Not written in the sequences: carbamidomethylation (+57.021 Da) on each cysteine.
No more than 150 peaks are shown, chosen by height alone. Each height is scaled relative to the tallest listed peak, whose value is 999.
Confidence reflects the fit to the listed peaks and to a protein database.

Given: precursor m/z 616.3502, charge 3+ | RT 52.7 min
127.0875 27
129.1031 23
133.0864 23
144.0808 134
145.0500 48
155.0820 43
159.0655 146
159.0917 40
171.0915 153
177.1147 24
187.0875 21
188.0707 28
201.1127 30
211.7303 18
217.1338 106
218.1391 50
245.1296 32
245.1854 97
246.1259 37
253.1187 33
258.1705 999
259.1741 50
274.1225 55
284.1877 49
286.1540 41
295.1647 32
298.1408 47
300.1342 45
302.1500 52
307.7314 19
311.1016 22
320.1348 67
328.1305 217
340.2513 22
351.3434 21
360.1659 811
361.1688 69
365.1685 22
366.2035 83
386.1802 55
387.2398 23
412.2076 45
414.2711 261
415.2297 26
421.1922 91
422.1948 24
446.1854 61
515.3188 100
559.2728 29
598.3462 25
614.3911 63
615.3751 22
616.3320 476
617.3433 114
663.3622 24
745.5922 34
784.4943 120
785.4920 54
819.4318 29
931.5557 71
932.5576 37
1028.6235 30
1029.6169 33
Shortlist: {"VWCLFLPFGLVTPGIK": "secure, 99%"}
Modifications: only the fixed ones
Molecular formula: C92H139N19O19S
Calculated mass: 1846.0215 Da
Cleavages seen: 9 of 15
Peak assignments: {"129.10": "y1-H2O", "159.09": "imm(W)", "286.15": "b2", "414.27": "y4", "446.19": "b3", "515.32": "y5", "559.27": "b4", "614.39": "y6", "784.49": "y8", "785.49": "y8 iso1", "819.43": "b6", "931.56": "y9", "932.56": "y9 iso1", "1028.62": "y10"}

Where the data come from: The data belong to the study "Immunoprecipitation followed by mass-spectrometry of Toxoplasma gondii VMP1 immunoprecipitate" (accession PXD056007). Taxon: Toxoplasma gondii RH. Recorded for this sample: strain: RH TIR1; material: tachyzoites grown in human foreskin fibroblasts; genotype: VMP1 auxin-inducible degron, HA-tagged; treatment: no auxin (IAA); time: 48 h post-infection; extract: anti-HA immunoprecipitate. The proteins underwent trypsin digestion. MS/MS on Q Exactive HF, fragmentation by HCD.